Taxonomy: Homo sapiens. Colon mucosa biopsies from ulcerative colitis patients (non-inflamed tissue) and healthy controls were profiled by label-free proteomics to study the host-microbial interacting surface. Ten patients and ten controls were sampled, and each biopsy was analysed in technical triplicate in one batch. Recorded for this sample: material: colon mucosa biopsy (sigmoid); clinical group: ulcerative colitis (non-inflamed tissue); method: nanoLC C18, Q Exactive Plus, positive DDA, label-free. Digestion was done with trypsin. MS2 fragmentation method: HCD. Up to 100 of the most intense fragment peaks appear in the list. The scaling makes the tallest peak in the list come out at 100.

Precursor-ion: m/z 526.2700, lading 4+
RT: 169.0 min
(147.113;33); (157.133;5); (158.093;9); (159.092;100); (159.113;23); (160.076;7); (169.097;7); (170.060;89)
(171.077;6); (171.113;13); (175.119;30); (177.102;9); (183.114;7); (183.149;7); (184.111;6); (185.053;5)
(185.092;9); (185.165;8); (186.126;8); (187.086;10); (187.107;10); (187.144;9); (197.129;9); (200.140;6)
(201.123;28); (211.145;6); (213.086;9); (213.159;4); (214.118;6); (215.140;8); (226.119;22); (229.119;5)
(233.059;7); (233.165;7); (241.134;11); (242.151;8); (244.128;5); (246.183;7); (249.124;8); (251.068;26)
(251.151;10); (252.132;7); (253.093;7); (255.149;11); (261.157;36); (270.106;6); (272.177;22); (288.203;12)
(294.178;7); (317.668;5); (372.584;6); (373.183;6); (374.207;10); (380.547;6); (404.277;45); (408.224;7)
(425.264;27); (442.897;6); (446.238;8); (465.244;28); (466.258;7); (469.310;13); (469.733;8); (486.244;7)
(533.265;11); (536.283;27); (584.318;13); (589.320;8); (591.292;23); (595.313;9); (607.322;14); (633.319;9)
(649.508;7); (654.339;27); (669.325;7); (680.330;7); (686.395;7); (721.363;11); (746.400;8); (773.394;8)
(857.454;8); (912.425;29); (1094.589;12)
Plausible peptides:
1. WLDGIRKWYYNAAGFNK [probable, 90%]
Chemical formula: C101H140N26O24
Precursor error: -1.2 ppm
Share of listed intensity explained: 25%
Backbone bonds with an ion: 7 of 16
Protein: Cytochrome b-c1 complex subunit 7 (UQCRB, P14927)
Species: Homo sapiens
Measured neutral mass: 2101.051 Da
Stretches of unproven order: W1-Y10
Explained peaks:
147.113	y1
159.092	imm W
244.128	y2-NH3
261.157	y2
272.177	a2
408.224	y3
465.244	y4
536.283	y5
607.322	y6
721.363	y7